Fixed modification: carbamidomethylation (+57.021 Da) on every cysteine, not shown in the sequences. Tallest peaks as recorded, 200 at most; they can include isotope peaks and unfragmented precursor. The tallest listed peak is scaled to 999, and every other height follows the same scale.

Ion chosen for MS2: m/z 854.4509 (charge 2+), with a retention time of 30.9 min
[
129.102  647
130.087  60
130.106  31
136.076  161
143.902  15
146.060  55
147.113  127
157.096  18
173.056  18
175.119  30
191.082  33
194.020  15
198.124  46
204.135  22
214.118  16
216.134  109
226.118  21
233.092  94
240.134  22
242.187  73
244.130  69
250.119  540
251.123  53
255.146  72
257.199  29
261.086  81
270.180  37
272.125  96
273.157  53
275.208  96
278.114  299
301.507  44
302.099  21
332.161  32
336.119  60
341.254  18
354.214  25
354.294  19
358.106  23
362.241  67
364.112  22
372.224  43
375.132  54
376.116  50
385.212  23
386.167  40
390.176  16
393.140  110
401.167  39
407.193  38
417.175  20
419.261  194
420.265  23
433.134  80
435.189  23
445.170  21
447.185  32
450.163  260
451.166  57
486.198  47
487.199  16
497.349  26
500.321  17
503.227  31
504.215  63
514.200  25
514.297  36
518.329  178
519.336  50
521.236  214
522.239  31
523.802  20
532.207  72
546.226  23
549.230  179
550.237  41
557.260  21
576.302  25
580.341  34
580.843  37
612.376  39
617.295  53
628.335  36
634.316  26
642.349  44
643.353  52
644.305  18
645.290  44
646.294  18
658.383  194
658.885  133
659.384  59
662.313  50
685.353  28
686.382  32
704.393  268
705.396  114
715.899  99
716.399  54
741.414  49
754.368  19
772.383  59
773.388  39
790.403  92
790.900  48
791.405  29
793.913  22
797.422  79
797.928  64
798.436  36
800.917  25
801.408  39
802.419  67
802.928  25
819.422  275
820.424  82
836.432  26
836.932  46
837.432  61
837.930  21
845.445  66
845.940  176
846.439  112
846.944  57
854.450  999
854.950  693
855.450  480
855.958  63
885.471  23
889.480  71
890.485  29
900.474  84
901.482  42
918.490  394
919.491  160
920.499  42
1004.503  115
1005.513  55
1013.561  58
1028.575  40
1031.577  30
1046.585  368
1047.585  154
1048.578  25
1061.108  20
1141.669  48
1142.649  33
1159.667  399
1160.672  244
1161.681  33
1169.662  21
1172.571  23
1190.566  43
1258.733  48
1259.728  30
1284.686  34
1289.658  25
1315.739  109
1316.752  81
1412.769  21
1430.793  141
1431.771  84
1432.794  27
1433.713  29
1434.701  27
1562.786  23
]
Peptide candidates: {"NYDGVLKVDGEVGSKK": "99%"}
PTMs: none | Calculated mass: 1706.8839 Da | Mass error: +2.0 ppm | Explained intensity: 84% | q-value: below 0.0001 | Order not fixed by the main ion series: G10-E11
Peak annotations: [(854.450, "prec^2"), (854.950, "prec^2 M+1"), (129.102, "y(1)-H2O"), (250.119, "a(2)"), (855.450, "prec^2 M+2"), (1159.667, "y(11)"), (918.490, "y(9)"), (1046.585, "y(10)"), (278.114, "b(2)"), (819.422, "y(8)"), (704.393, "y(7)"), (450.163, "b(4)"), (1160.672, "y(11) M+1"), (521.236, "a(5)"), (658.383, "y(13)^2"), (419.261, "y(4)"), (549.230, "b(5)"), (518.329, "y(5)"), (845.940, "prec-NH3^2"), (136.076, "immonium Y"), (919.491, "y(9) M+1"), (1047.585, "y(10) M+1"), (1430.793, "y(14)"), (658.885, "y(13)^2 M+1"), (147.113, "y(1)"), (1004.503, "b(9)"), (705.396, "y(7) M+1"), (846.439, "prec-NH3^2 M+1"), (393.140, "b(3)"), (216.134, "int SK"), (715.899, "y(14)^2"), (272.125, "int DGV"), (275.208, "y(2)"), (790.403, "b(7)"), (900.474, "y(9)-H2O"), (820.424, "y(8) M+1"), (261.086, "b(2)-NH3"), (433.134, "b(4)-NH3"), (797.422, "y(15)^2"), (242.187, "int LK"), (255.146, "int GSK-H2O"), (532.207, "b(5)-NH3"), (889.480, "b(8)"), (244.130, "int VGS"), (362.241, "y(3)"), (845.445, "prec-H2O^2"), (797.928, "y(15)^2 M+1"), (855.958, "prec^2 M+3"), (130.087, "y(1)-NH3"), (336.119, "int YDG"), (659.384, "y(13)^2 M+2"), (772.383, "b(15)-H2O^2"), (451.166, "b(4) M+1"), (846.944, "prec-NH3^2 M+2"), (1005.513, "b(9) M+1"), (716.399, "y(14)^2 M+1"), (375.132, "b(3)-H2O"), (273.157, "int GSK"), (251.123, "a(2) M+1"), (662.313, "b(6)"), (519.336, "y(5) M+1"), (376.116, "b(3)-NH3"), (1141.669, "y(11)-H2O"), (1258.733, "y(12)"), (198.124, "int SK-H2O"), (645.290, "b(6)-NH3"), (1190.566, "b(11)"), (372.224, "int VGSK"), (901.482, "y(9)-H2O M+1"), (920.499, "y(9) M+2"), (550.237, "b(5) M+1"), (1028.575, "y(10)-H2O"), (401.167, "int VDGE"), (801.408, "y(8)-H2O"), (270.180, "int GVL"), (580.843, "y(11)^2 M+1"), (798.436, "y(15)^2 M+2"), (580.341, "y(11)^2"), (1161.681, "y(11) M+2"), (1142.649, "y(11)-NH3"), (686.382, "y(7)-H2O"), (522.239, "a(5) M+1"), (130.106, "y(1)-H2O M+1"), (1259.728, "y(12) M+1"), (257.199, "y(2)-H2O"), (791.405, "b(7) M+1"), (890.485, "b(8) M+1"), (634.316, "a(6)"), (435.189, "int YDGV"), (1172.571, "b(11)-H2O"), (420.265, "y(4) M+1"), (226.118, "int VGS-H2O"), (302.099, "int DGE"), (1412.769, "y(14)-H2O"), (523.802, "y(10)^2"), (644.305, "b(6)-H2O"), (646.294, "b(6)-NH3 M+1"), (173.056, "int DG"), (341.254, "int VLK"), (157.096, "int GV"), (500.321, "y(5)-H2O")]

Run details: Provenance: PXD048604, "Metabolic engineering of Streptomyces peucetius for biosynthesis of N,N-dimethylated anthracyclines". The origin of the sample is Streptomyces peucetius subsp. caesius. Enzyme: trypsin. Acquired on Q Exactive HF with HCD.